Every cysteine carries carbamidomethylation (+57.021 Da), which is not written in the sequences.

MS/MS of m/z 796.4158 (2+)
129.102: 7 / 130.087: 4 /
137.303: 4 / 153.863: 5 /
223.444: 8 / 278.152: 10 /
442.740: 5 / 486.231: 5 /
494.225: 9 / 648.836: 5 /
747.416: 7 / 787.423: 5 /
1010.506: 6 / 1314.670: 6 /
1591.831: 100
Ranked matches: {"SRVVSAFHTISEMK": 0.90}
Modified residues: none
Monoisotopic mass: 1590.8188 Da
Protein's organism: Nitrososphaera viennensis
Measured neutral mass: 1590.817 Da
Assigned peaks: y2 278.152; y4 494.225; y1-H2O 129.102; b7 747.416; b12 1314.670; parent-H2O++ 787.423; b12-H2O++ 648.836; b8++ 442.740; y1-NH3 130.087

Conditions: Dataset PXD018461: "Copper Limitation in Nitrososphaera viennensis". Biological source: Nitrososphaera viennensis EN76. Sample conditions: strain: EN76; material: cells; treatment: copper limitation (TETA chelator); time: 13 days; extract: TRIzol protein extract. enzyme=trypsin. What were the spectra measured on? Q Exactive Plus. The peak lists were processed by MaxQuant, which moves fragments of known charge to their 1+ m/z.